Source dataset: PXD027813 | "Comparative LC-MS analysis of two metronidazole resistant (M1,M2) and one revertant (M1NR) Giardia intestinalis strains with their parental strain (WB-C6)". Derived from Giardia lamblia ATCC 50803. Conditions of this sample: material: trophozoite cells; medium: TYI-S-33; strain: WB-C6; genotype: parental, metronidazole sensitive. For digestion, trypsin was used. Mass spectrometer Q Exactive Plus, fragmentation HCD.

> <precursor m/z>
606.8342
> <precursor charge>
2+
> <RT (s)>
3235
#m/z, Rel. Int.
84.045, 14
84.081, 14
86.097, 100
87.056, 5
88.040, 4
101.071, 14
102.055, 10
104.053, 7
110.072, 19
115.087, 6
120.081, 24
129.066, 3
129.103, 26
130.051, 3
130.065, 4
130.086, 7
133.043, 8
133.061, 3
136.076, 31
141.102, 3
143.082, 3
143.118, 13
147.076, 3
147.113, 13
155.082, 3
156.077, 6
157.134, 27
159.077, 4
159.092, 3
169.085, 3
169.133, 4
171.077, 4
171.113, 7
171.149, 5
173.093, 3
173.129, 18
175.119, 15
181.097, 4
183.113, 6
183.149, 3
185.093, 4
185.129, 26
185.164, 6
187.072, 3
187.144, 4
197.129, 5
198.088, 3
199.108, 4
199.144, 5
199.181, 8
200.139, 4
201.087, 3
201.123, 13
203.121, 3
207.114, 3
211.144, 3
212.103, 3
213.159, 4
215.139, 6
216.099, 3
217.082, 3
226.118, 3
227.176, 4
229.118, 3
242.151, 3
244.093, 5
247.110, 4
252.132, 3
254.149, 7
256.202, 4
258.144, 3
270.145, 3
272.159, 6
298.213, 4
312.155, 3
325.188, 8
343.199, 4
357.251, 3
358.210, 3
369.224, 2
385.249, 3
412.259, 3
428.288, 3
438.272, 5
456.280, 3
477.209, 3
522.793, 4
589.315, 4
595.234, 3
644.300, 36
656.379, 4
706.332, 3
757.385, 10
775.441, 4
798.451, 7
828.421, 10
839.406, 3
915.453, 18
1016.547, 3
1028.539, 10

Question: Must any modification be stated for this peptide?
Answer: No.

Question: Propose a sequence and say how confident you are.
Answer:
* AILSALPENER, 0.99

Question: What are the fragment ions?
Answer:
* 86.097 = L/I immonium
* 644.300 = y5
* 157.134 = a2
* 185.129 = b2
* 915.453 = y8
* 175.119 = y1
* 84.045 = E-H2O immonium
* 757.385 = y6
* 1028.539 = y9
* 102.055 = E immonium
* 828.421 = y7
* 254.149 = internal LSA-H2O
* 272.159 = internal LSA
* 87.056 = N immonium
* 438.272 = b5-H2O
* 298.213 = b3
* 456.280 = b5
* 357.251 = a4
* 385.249 = b4
* 428.288 = a5

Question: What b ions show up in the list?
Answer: b2, b3, b4 and b5.

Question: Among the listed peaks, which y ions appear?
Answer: y1, y5, y6, y7, y8 and y9.